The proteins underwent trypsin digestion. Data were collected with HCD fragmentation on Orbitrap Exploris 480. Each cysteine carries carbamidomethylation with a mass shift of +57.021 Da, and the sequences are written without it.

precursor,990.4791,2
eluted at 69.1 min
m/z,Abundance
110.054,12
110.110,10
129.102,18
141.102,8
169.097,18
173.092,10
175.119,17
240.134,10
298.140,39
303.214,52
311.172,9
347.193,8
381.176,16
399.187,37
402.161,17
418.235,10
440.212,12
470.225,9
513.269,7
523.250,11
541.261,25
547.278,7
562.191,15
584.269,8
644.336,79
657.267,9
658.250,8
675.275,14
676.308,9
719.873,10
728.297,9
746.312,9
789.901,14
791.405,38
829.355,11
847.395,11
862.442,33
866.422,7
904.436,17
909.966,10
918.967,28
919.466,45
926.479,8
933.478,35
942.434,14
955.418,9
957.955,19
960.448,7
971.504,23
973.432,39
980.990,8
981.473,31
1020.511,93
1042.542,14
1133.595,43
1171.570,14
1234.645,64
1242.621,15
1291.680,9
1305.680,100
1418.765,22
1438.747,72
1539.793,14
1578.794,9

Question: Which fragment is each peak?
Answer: 175.119 -> y1, 303.214 -> y2, 547.278 -> y4, 644.336 -> y5, 791.405 -> y6, 862.442 -> y7, 933.478 -> y8, 1020.511 -> y9, 1133.595 -> y10, 1234.645 -> y11, 1305.680 -> y12, 1418.765 -> y13, 1578.794 -> y14, 789.901 -> y14 2+, 904.436 -> y16 2+, 173.092 -> b2, 402.161 -> b4, 562.191 -> b5, 675.275 -> b6, 746.312 -> b7, 960.448 -> b9, 657.267 -> b6-H2O, 658.250 -> b6-NH3, 728.297 -> b7-H2O, 829.355 -> b8-H2O, 942.434 -> b9-H2O, 981.473 -> prec-H2O 2+, 470.225 -> int PEDK

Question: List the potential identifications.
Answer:
#1 TANDCIATLSAAFPEDKR	confident

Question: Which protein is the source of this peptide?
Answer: SusD family protein (BILFYP9_02515, A0A6N2VCJ4, Bacteroides intestinalis), residues 132 to 149; the same sequence is also encoded elsewhere (other genes: 2).